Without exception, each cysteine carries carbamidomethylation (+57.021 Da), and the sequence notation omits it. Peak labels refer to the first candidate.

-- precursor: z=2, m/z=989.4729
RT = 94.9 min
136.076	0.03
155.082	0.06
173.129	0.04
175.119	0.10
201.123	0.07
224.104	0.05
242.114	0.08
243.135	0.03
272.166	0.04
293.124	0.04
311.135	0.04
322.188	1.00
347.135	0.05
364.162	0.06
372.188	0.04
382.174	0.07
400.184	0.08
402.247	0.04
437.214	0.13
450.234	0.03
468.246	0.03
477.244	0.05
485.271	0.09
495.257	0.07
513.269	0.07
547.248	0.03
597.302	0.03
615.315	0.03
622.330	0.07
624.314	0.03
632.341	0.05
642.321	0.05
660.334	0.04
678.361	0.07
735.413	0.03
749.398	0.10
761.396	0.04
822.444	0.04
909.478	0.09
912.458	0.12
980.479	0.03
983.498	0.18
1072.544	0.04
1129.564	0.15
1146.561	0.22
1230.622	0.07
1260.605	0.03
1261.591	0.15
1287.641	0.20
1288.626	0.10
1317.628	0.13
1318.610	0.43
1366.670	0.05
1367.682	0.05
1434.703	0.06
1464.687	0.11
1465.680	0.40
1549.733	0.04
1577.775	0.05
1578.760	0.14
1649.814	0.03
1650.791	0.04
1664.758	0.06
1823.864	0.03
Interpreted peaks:
y1 +R: 175.119
y3 +LN: 402.247
y5 +GY: 622.330
y6 +L: 735.413
y7 +S: 822.444
y8 +S: 909.478
y9 +Y: 1072.544
y10 +G: 1129.564
y11 +T: 1230.622
y12 +G: 1287.641
y13 +F: 1434.703
y14 +D: 1549.733
y15 +D: 1664.758
b2 +LS: 201.123
a2: 173.129
precursor-H2O++: 980.479
imm. Y: 136.076
Proposed peptide: LSLDDFGTGYSSLGYLNR
How sure: highly likely, 90%
Mass error: -8.5 ppm
Bonds covered: 14 of 17
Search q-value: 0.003
Precursor neutral mass: 1976.931 Da
Residues whose order the peaks leave open: L1-S2, G14-Y15, L16-N17

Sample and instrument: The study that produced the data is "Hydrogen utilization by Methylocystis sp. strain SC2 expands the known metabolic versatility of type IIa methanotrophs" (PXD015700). Sample origin: Methylocystis hydrogenophila. Recorded for this sample: strain: SC2; material: cells. The digesting enzyme was trypsin. Note that the instrument was Q Exactive.